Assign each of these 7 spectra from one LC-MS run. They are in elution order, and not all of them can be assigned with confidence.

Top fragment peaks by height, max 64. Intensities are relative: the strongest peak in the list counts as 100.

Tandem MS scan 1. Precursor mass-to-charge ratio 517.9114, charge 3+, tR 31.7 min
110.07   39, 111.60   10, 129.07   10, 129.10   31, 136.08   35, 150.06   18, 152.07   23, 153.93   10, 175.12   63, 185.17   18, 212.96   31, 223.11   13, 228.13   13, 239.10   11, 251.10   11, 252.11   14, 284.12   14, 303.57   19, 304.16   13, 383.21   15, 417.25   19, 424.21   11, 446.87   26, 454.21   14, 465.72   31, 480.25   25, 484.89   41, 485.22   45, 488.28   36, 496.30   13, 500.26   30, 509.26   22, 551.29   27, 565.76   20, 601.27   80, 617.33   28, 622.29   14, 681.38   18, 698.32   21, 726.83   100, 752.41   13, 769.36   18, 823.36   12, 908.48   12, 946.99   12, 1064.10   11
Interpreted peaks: {"110.07": "immonium H", "129.07": "int(GA)", "129.10": "a2", "136.08": "immonium Y", "175.12": "y1", "252.11": "int(GGH)", "304.16": "y2", "417.25": "y3", "446.87": "y12^3+", "465.72": "y8^2+", "484.89": "y14^3+", "485.22": "y14^3+ iso1", "488.28": "y4", "565.76": "y10^2+", "601.27": "y11^2+", "622.29": "b7", "698.32": "y13^2+", "726.83": "y14^2+"}
Top candidate: VGGHAAEYGAEALER plus a sodium ion in place of a proton (+21.982 Da), site not determined (0.90)

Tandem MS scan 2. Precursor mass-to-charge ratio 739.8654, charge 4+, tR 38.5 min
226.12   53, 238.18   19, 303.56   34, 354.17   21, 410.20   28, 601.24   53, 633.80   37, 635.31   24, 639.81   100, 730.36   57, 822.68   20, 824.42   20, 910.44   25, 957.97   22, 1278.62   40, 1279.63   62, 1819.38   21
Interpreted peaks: {"226.12": "int(GAP)", "354.17": "int(QGAP)", "410.20": "int(PGAPS)", "601.24": "y6", "633.80": "y13^2+", "957.97": "y21^2+", "1279.63": "b14"}
Top candidate: LQGAPGPHPANPAAPGAPSPGAQAQLGM[Oxidation]GHSP selected as M+2 (0.55)

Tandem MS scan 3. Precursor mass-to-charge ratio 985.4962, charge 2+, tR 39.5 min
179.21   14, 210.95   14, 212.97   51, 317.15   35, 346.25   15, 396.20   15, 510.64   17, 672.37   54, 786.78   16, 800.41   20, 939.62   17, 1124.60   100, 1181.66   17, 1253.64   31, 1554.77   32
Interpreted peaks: {"317.15": "b3", "672.37": "y6", "1124.60": "y10", "1253.64": "y11", "1554.77": "y14"}
Top candidate: STQVTAEEPVQQPSVVDR (0.90)

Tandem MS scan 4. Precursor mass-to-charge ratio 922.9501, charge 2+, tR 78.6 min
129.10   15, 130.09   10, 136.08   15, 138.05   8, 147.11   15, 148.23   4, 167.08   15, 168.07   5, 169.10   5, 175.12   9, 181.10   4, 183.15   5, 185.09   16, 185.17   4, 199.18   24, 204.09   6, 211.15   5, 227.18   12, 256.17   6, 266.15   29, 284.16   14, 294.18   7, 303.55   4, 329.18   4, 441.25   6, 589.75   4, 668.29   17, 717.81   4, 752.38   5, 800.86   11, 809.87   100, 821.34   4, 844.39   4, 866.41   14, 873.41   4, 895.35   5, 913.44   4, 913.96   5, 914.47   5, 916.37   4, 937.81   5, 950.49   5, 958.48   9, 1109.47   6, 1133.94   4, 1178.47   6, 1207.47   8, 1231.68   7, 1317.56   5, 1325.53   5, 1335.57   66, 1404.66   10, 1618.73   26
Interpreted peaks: {"129.10": "y1-H2O", "130.09": "y1-NH3", "147.11": "y1", "167.08": "int(PS-H2O)", "183.15": "int(LP-CO)", "185.09": "int(PS)", "199.18": "a2", "211.15": "int(LP)", "227.18": "b2", "266.15": "int(PSV-H2O)", "284.16": "int(PSV)", "294.18": "y2", "441.25": "y3", "668.29": "y11^2+", "717.81": "y12^2+", "800.86": "y14-H2O^2+", "809.87": "y14^2+", "866.41": "y15^2+", "873.41": "y7", "1109.47": "y9", "1317.56": "y11-H2O", "1335.57": "y11", "1404.66": "b13", "1618.73": "y14"}
Top candidate: ILPSVPEVDESTDFFK + a sodium ion in place of a proton (+21.982 Da) (site open) (0.90)

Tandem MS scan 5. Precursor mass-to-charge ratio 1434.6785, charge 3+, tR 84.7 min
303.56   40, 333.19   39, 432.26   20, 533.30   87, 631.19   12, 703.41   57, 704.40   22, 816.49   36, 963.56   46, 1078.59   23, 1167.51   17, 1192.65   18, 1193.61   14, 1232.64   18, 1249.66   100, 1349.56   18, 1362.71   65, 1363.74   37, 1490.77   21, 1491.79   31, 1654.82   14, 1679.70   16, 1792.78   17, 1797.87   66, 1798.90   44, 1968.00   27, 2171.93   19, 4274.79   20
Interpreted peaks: {"333.19": "y3", "432.26": "y4", "533.30": "y5", "703.41": "y7", "816.49": "y8", "963.56": "y9", "1078.59": "y10", "1193.61": "y11", "1232.64": "y12-H2O", "1349.56": "b12", "1363.74": "y13", "1491.79": "y14", "1654.82": "y15", "1798.90": "y17"}
Top candidate: TMVGYGPEDDHFVTELTYNYGIGSYQLGN[Deamidated]DFLGITVASR selected as M+1 (0.60) / TMVGYGPEDDHFVTELTYNYGIGSYQ[Deamidated]LGNDFLGITVASR selected as M+1 (0.20) / TMVGYGPEDDHFVTELTYNYGIGSYQLGNDFLGITVASR selected as M+2 (0.10)

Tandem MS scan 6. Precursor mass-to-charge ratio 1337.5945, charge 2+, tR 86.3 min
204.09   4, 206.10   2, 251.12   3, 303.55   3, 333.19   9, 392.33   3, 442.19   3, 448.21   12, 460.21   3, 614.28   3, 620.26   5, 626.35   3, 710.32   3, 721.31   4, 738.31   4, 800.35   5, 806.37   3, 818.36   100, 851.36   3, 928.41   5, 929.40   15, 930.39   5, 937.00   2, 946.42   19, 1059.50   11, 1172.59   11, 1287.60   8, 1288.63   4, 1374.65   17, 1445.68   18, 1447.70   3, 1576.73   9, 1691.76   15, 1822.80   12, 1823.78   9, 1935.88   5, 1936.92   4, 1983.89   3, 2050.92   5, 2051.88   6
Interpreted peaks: {"251.12": "a2", "333.19": "y3", "448.21": "y4", "620.26": "y6", "721.31": "y7", "738.31": "b7", "800.35": "y8-H2O", "818.36": "y8", "928.41": "y9-H2O", "929.40": "y9-NH3", "946.42": "y9", "1059.50": "y10", "1172.59": "y11", "1287.60": "y12", "1374.65": "y13", "1445.68": "y14", "1576.73": "y15", "1691.76": "y16", "1822.80": "y17", "1935.88": "y18", "2050.92": "y19"}
Top candidate: MFSSGIDLMDMASDLLQPTGDDSAR selected as M+1 (0.99)

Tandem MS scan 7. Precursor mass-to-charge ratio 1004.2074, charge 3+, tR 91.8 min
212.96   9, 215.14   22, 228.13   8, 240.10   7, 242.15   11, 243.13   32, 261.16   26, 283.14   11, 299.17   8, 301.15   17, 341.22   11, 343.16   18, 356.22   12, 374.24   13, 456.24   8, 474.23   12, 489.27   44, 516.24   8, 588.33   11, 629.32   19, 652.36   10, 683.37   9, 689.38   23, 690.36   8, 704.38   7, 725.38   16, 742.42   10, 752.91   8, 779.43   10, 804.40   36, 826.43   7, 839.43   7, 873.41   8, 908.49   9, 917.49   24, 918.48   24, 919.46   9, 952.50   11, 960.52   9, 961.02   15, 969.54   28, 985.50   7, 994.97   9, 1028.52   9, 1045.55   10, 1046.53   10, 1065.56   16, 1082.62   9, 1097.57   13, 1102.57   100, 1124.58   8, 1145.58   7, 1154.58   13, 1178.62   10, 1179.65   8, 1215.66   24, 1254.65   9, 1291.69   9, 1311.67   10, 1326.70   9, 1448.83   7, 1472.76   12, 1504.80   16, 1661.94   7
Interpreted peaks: {"215.14": "int(LE-CO)", "228.13": "int(NL)", "242.15": "int(QL)", "243.13": "int(LE)", "261.16": "y2", "283.14": "b3-H2O", "299.17": "int(QLG)", "301.15": "b3", "341.22": "int(NLL)", "343.16": "int(IND)", "356.22": "int(LLE)", "374.24": "y3", "456.24": "int(LIND)", "489.27": "y4", "516.24": "b5", "588.33": "y5", "629.32": "b6", "689.38": "y6", "725.38": "b7-NH3", "742.42": "b7", "804.40": "y7", "839.43": "b8-NH3", "917.49": "y8", "952.50": "b9-NH3", "969.54": "b9", "1028.52": "y9-NH3", "1045.55": "y9", "1082.62": "b10", "1102.57": "y10", "1179.65": "b11-NH3", "1215.66": "y11", "1311.67": "b12", "1326.70": "y12-NH3", "1472.76": "y13"}
Top candidate: NSVTNLLNLINDLLEQLGQLDTVDLNK selected as M+1 (0.98)

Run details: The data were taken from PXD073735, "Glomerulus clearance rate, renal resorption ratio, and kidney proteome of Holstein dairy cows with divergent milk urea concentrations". Organism: Bos taurus. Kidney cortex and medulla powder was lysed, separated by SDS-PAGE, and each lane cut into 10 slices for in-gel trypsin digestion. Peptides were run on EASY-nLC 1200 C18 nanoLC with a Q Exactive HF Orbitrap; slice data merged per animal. Conditions of this sample: strain: German Holstein; material: kidney cortex and medulla; medium: total mixed ration, 15% crude protein. Enzymatic digestion was performed using trypsin. Tandem mass spectra were obtained on Q Exactive HF.